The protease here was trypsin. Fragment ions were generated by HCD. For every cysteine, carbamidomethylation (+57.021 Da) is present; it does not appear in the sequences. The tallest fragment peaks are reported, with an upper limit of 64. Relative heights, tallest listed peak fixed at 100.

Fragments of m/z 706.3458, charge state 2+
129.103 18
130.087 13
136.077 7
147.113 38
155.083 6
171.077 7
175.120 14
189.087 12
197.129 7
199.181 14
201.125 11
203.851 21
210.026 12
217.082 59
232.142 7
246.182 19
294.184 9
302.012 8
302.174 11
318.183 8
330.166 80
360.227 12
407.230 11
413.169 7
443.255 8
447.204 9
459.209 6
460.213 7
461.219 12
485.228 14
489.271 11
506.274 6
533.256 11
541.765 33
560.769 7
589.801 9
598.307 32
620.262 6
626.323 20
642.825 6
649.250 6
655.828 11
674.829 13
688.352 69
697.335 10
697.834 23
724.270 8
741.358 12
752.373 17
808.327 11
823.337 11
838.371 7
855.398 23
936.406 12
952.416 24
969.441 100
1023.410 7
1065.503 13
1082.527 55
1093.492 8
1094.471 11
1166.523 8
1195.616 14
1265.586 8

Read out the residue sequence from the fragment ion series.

The precursor ion (m/z 706.3458, charge 2+) has a neutral mass of 1410.677 Da.

y series, read from the C-terminus, starting from water plus a proton (19.018):
y1 147.113: +128.095 = K
y2 246.182: +99.069 = V
y3 360.227: +114.045 = N
y4 489.271: +129.044 = E
y5 626.323: +137.052 = H
y6 741.358: +115.035 = D
y7 855.398: +114.040 = N
y8 969.441: +114.043 = N
y9 1082.527: +113.086 = L/I
y10 1195.616: +113.089 = L/I
Beyond the last y ion, up to the whole peptide (MH+): 216.07 = a gap, perhaps D + T, or E + S

b ladder, starting at 1.007 for a proton, read from the N-terminus:
b2 217.082: +216.075 = a gap, perhaps D + T, or E + S
b3 330.166: +113.084 = L/I
b4 443.255: +113.089 = L/I
b? 1166.523: +723.268 = a stretch that the mass alone does not identify
b? 1265.586: +99.063 = V
Delta (MH+ - H2O - last b): 128.09 = K

From these steps alone: <gap 216.075>LLNNDHENVK. Read L as L or I.

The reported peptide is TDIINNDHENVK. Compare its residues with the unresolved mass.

216.075: TD, 216.075 by calculation
Peptide mass: 1410.674 Da (calculated).

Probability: 99%
Assigned peaks: [(969.44, "y8"), (330.17, "b3"), (217.08, "b2"), (1082.53, "y9"), (147.11, "y1"), (541.77, "y9^2"), (598.31, "y10^2"), (952.42, "y8-17"), (855.40, "y7"), (697.83, "p-17^2"), (626.32, "y5"), (246.18, "y2"), (129.10, "y1-18"), (485.23, "y8^2"), (1195.62, "y10"), (130.09, "y1-17"), (1065.50, "y9-17"), (189.09, "a2"), (360.23, "y3"), (741.36, "y6"), (302.17, "a3"), (489.27, "y4"), (533.26, "y9-17^2"), (655.83, "y11^2"), (697.34, "p-18^2"), (589.80, "y10-17^2"), (1166.52, "b10"), (443.26, "b4"), (1265.59, "b11"), (838.37, "y7-17")]